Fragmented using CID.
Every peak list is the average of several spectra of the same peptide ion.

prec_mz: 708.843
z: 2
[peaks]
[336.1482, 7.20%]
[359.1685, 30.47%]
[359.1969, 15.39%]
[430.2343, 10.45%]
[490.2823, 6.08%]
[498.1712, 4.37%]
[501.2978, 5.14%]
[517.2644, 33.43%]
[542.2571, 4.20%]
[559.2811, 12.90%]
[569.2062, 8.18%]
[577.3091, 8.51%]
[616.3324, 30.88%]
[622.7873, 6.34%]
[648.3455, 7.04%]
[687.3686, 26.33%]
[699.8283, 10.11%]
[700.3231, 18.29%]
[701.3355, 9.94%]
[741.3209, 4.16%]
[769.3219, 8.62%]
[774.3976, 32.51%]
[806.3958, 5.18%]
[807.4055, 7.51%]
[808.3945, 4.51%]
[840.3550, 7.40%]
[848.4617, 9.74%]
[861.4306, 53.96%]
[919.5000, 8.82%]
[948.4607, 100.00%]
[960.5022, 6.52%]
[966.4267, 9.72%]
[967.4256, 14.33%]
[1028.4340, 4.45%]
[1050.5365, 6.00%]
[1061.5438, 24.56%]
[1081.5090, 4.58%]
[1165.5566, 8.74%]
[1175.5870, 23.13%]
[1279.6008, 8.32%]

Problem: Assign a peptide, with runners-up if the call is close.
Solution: HNDMASLASTLEK - 99%

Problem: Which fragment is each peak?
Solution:
517.26 → y10-NH3++
700.32 → precursor-NH3++
699.83 → precursor-H2O++
848.46 → y8+
919.50 → y9+
1165.56 → y11+
769.32 → b7+
577.31 → y5+
1279.60 → y12+
569.21 → b5+
840.36 → b8+
648.35 → y6+
490.28 → y4+
1050.54 → y10+
1028.43 → b10+
498.17 → b4+
741.32 → a7+

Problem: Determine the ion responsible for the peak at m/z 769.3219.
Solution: You are looking at b7+ at m/z 769.3219, which corresponds to the first 7 residues (HNDMASL), charge 1+.

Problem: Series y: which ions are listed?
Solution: y4, y5, y6, y8, y9, y10, y11 and y12.

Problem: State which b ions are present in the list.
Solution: b4, b5, b7, b8 and b10.